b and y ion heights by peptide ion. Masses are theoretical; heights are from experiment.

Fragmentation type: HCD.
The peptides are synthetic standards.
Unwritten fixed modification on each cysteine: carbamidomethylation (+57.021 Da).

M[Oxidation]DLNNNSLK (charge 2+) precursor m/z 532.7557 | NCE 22
- 147.113 | 26 <y(1)+>
- 260.197 | 11 <y(2)+>
- 263.070 | 81 <b(2)+>
- 347.229 | 13 <y(3)+>
- 376.154 | 56 <b(3)+>
- 401.725 | 6 <y(7)++>
- 461.272 | 13 <y(4)+>
- 490.197 | 13 <b(4)+>
- 575.315 | 32 <y(5)+>
- 604.240 | 5 <b(5)+>
- 689.358 | 100 <y(6)+>
- 718.282 | 4 <b(6)+>
- 802.442 | 61 <y(7)+>
- 805.315 | 3 <b(7)+>
- 917.469 | 22 <y(8)+>

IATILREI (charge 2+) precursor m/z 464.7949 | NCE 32
- 132.102 | 1 <y(1)+>
- 185.128 | 29 <b(2)+>
- 261.145 | 1 <y(2)+>
- 286.176 | 7 <b(3)+>
- 322.211 | 1 <y(5)++>
- 372.734 | 1 <y(6)++>
- 399.248 | 14 <b(7)++>
- 417.246 | 13 <y(3)+>
- 530.330 | 57 <y(4)+>
- 643.414 | 29 <y(5)+>
- 668.445 | 1 <b(6)+>
- 744.461 | 100 <y(6)+>
- 797.488 | 20 <b(7)+>
- 815.499 | 58 <y(7)+>

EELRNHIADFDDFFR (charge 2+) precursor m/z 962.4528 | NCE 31
- 175.119 | 81 <y(1)+>
- 469.256 | 100 <y(3)+>
- 528.278 | 19 <b(4)+>
- 539.767 | 16 <b(9)++>
- 584.283 | 71 <y(4)+>
- 642.321 | 11 <b(5)+>
- 728.329 | 28 <b(12)++>
- 779.379 | 17 <b(6)+>
- 801.863 | 17 <b(13)++>
- 833.410 | 45 <y(13)++>
- 846.378 | 67 <y(6)+>
- 892.464 | 19 <b(7)+>
- 961.405 | 13 <y(7)+>

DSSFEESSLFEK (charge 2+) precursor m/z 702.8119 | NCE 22
- 147.113 | 15 <y(1)+>
- 203.066 | 23 <b(2)+>
- 276.155 | 26 <y(2)+>
- 290.098 | 18 <b(3)+>
- 423.224 | 27 <y(3)+>
- 437.167 | 12 <b(4)+>
- 536.308 | 13 <y(4)+>
- 558.266 | 31 <y(9)++>
- 566.209 | 22 <b(5)+>
- 601.782 | 31 <y(10)++>
- 623.340 | 27 <y(5)+>
- 645.298 | 5 <y(11)++>
- 710.372 | 56 <y(6)+>
- 839.415 | 82 <y(7)+>
- 968.457 | 100 <y(8)+>
- 1115.526 | 43 <y(9)+>
- 1202.558 | 22 <y(10)+>

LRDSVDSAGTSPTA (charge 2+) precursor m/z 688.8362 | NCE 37
- 191.103 | 32 <y(2)+>
- 270.192 | 5 <b(2)+>
- 288.155 | 100 <y(3)+>
- 375.187 | 11 <y(4)+>
- 385.219 | 7 <b(3)+>
- 387.193 | 4 <b(7)++>
- 422.712 | 3 <b(8)++>
- 472.251 | 4 <b(4)+>
- 571.320 | 9 <b(5)+>
- 686.347 | 56 <b(6)+>
- 773.379 | 15 <b(7)+>
- 844.416 | 19 <b(8)+>
- 901.437 | 20 <b(9)+>
- 1002.485 | 15 <b(10)+>
- 1089.517 | 29 <b(11)+>

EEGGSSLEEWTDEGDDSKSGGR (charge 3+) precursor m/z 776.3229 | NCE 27
- 175.119 | 14 <y(1)+>
- 259.092 | 21 <b(2)+>
- 376.194 | 17 <y(4)+>
- 439.702 | 14 <y(9)++>
- 504.223 | 12 <y(10)++>
- 561.737 | 17 <y(11)++>
- 591.321 | 12 <y(6)+>
- 612.260 | 52 <y(12)++>
- 705.300 | 55 <y(13)++>
- 769.821 | 76 <y(14)++>
- 834.343 | 100 <y(15)++>
- 878.396 | 30 <y(9)+>
- 890.885 | 49 <y(16)++>
- 934.401 | 61 <y(17)++>
- 977.917 | 29 <y(18)++>
- 1006.427 | 21 <y(19)++>
- 1007.439 | 20 <y(10)+>
- 1034.938 | 78 <y(20)++>
- 1122.466 | 19 <y(11)+>
- 1223.513 | 36 <y(12)+>

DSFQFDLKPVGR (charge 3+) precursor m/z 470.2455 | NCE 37
- 166.108 | 1 <y(3)++>
- 175.119 | 14 <y(1)+>
- 203.066 | 6 <b(2)+>
- 214.634 | 6 <y(4)++>
- 232.140 | 5 <y(2)+>
- 278.682 | 4 <y(5)++>
- 331.209 | 5 <y(3)+>
- 335.224 | 4 <y(6)++>
- 392.737 | 3 <y(7)++>
- 428.262 | 100 <y(4)+>
- 466.272 | 7 <y(8)++>
- 530.301 | 2 <y(9)++>
- 556.357 | 18 <y(5)+>
- 669.441 | 20 <y(6)+>
- 784.468 | 20 <y(7)+>
- 931.536 | 16 <y(8)+>
- 1059.595 | 2 <y(9)+>

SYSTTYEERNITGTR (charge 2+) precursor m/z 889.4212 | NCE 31
- 175.119 | 99 <y(1)+>
- 251.103 | 57 <b(2)+>
- 333.188 | 32 <y(3)+>
- 338.135 | 13 <b(3)+>
- 409.236 | 65 <y(7)++>
- 434.236 | 41 <y(4)+>
- 473.757 | 100 <y(8)++>
- 547.320 | 13 <y(5)+>
- 619.810 | 8 <y(10)++>
- 661.363 | 43 <y(6)+>
- 670.334 | 8 <y(11)++>
- 764.374 | 30 <y(13)++>
- 817.464 | 26 <y(7)+>
- 946.506 | 14 <y(8)+>
- 1117.480 | 9 <b(9)+>
- 1344.607 | 11 <b(11)+>
- 1445.654 | 11 <b(12)+>
- 1603.724 | 11 <b(14)+>

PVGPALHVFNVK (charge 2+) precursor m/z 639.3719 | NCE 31
- 147.113 | 16 <y(1)+>
- 197.128 | 27 <b(2)+>
- 246.181 | 7 <y(2)+>
- 254.150 | 21 <b(3)+>
- 336.695 | 2 <b(7)++>
- 351.203 | 1 <b(4)+>
- 360.224 | 7 <y(3)+>
- 372.214 | 6 <y(6)++>
- 386.229 | 3 <b(8)++>
- 422.240 | 4 <b(5)+>
- 428.756 | 4 <y(7)++>
- 459.763 | 3 <b(9)++>
- 464.274 | 1 <y(8)++>
- 507.293 | 15 <y(4)+>
- 512.801 | 26 <y(9)++>
- 516.785 | 16 <b(10)++>
- 535.324 | 8 <b(6)+>
- 541.311 | 100 <y(10)++>
- 566.319 | 4 <b(11)++>
- 590.846 | 25 <y(11)++>
- 606.361 | 15 <y(5)+>
- 672.383 | 8 <b(7)+>
- 743.420 | 37 <y(6)+>
- 771.451 | 7 <b(8)+>
- 856.504 | 13 <y(7)+>
- 918.520 | 7 <b(9)+>
- 927.541 | 8 <y(8)+>
- 1024.594 | 22 <y(9)+>
- 1032.562 | 9 <b(10)+>
- 1081.615 | 76 <y(10)+>
- 1131.631 | 7 <b(11)+>
- 1180.684 | 9 <y(11)+>

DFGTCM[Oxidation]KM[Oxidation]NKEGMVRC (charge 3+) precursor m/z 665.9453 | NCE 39
- 179.048 | 100 <y(1)+>
- 263.103 | 10 <b(2)+>
- 320.124 | 4 <b(3)+>
- 335.150 | 4 <y(2)+>
- 434.218 | 4 <y(3)+>
- 440.212 | 1 <y(7)++>
- 565.258 | 1 <y(4)+>
- 570.752 | 2 <y(9)++>
- 622.280 | 24 <y(5)+>
- 634.799 | 2 <y(10)++>
- 751.323 | 15 <y(6)+>
- 879.418 | 3 <y(7)+>
- 993.460 | 4 <y(8)+>
- 1140.496 | 1 <y(9)+>